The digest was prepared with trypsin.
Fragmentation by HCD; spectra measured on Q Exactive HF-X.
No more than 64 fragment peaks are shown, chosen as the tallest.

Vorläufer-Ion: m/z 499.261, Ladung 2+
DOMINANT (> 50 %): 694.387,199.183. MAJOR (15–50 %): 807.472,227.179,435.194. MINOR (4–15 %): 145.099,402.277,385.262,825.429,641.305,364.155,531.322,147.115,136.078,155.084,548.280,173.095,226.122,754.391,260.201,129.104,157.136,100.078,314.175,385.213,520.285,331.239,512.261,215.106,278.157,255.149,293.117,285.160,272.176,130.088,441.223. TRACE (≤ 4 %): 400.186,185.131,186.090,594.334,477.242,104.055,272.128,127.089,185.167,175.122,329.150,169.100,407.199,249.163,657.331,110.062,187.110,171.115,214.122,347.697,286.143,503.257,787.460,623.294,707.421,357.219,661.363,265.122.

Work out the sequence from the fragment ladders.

Precursor: m/z 499.261; charge: 2+; neutral mass: 996.507 Da.

y series read C-terminus first; origin at water plus a proton (19.018):
y1 147.115: +128.097 = K
y2 278.157: +131.042 = M
y3 441.223: +163.066 = Y
y4 512.261: +71.038 = A
y5 641.305: +129.044 = E
y6 754.391: +113.086 = L/I
y7 825.429: +71.038 = A
From the last y ion to the intact peptide (MH+): 172.09 = a gap consistent with A + T

b series read N-terminus first; origin at a proton (1.007):
b2 173.095: +172.088 = a gap consistent with A + T
b4 357.219: +184.124 = a gap consistent with A + L/I

Result: <gap 172.088>ALEAYMK, incomplete where a mass is shown. Mass does not tell L from I, so L stands for either.

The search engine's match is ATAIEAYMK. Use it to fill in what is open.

AT accounts for the 172.088 gap (calc. 172.085).
The whole peptide comes to 996.495 Da, against 996.507 measured.

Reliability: 0.99
Peak assignments:
ion	m/z
imm. M	104.055
y1-H2O	129.104
y1-NH3	130.088
imm. Y	136.078
a2	145.099
y1	147.115
b2-H2O	155.084
b2	173.095
b3-H2O	226.122
y2	278.157
int. AIE	314.175
b4	357.219
int. EAY	364.155
int. AIEA	385.213
y3	441.223
int. IEAY	477.242
y4	512.261
y5-H2O	623.294
y5	641.305
y6	754.391
y7	825.429